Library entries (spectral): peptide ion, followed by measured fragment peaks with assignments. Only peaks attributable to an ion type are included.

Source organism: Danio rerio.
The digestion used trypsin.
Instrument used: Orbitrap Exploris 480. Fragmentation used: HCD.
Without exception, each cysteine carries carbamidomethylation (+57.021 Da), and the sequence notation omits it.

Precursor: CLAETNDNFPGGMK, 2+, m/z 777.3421
129.1026 / 153 = y1-H2O
133.0430 / 129 = a1
246.1276 / 999 = a2
274.1219 / 440 = b2
314.1707 / 101 = int(LAE)
345.1614 / 306 = b3
489.2490 / 794 = y5
636.3245 / 232 = y6
750.3600 / 141 = y7
979.4382 / 135 = y9
1080.4774 / 298 = y10
1209.5275 / 122 = y11
1262.5461 / 85 = y12-H2O
1280.5530 / 290 = y12
Confidence: very strong, 99%

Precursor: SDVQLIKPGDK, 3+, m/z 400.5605
129.1024 / 699 = y1-H2O
130.0866 / 149 = y1-NH3
147.1130 / 259 = y1
175.0716 / 317 = a2
187.1081 / 797 = int(DV-CO)
203.0667 / 264 = b2
215.1029 / 91 = int(DV)
228.1348 / 280 = int(VQ)
262.1396 / 56 = y2
270.1086 / 89 = int(PGD)
319.1625 / 99 = y3
341.2197 / 54 = int(VQL)
343.1616 / 145 = int(DVQ)
385.7414 / 42 = y7++
398.2049 / 152 = y4-H2O
416.2148 / 999 = y4
440.7674 / 251 = y8-H2O++
441.2617 / 353 = b8++
449.7732 / 77 = y8++
499.3013 / 61 = y9++
544.3098 / 353 = y5
657.3933 / 306 = y6
770.4774 / 420 = y7
881.5143 / 135 = b8
898.5367 / 103 = y8
Confidence: very strong, 99%